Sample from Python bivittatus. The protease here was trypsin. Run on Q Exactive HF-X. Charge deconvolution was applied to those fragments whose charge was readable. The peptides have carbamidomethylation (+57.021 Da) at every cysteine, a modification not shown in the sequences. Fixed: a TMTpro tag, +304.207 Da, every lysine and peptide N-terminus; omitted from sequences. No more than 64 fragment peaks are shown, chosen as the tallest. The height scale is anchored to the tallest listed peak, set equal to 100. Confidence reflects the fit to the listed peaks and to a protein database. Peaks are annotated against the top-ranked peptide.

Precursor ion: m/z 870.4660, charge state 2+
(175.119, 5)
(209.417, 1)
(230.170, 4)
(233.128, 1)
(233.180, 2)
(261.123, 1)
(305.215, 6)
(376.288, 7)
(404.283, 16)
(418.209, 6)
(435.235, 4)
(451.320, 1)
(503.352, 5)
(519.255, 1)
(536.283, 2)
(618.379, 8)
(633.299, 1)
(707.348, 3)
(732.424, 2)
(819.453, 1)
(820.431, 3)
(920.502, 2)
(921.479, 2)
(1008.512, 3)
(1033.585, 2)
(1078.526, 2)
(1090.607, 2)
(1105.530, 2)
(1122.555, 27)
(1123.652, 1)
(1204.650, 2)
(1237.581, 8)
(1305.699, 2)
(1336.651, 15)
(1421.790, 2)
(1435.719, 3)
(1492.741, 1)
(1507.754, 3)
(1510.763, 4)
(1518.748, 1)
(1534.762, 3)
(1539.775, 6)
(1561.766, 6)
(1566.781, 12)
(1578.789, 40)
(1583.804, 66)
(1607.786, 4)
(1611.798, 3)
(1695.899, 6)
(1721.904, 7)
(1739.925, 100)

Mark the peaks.
1739.925 = prec | 1122.555 = y10 | 404.283 = b1 | 1336.651 = y12 | 1237.581 = y11 | 618.379 = b3 | 376.288 = a1 | 418.209 = y3-NH3 | 305.215 = whole tag | 175.119 = y1 | 503.352 = b2 | 435.235 = y3 | 707.348 = y6 | 820.431 = y7 | 1008.512 = y9 | 1204.650 = b9 | 920.502 = b6 | 1105.530 = y10-NH3 | 1033.585 = b7 | 536.283 = y4 | 1090.607 = b8 | 1305.699 = b10 | 921.479 = y8 | 732.424 = b4 | 819.453 = b5 | 519.255 = y4-NH3 | 633.299 = y5-NH3

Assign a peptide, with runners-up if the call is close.
VVDNSTLGNTPYR (prob. 99%)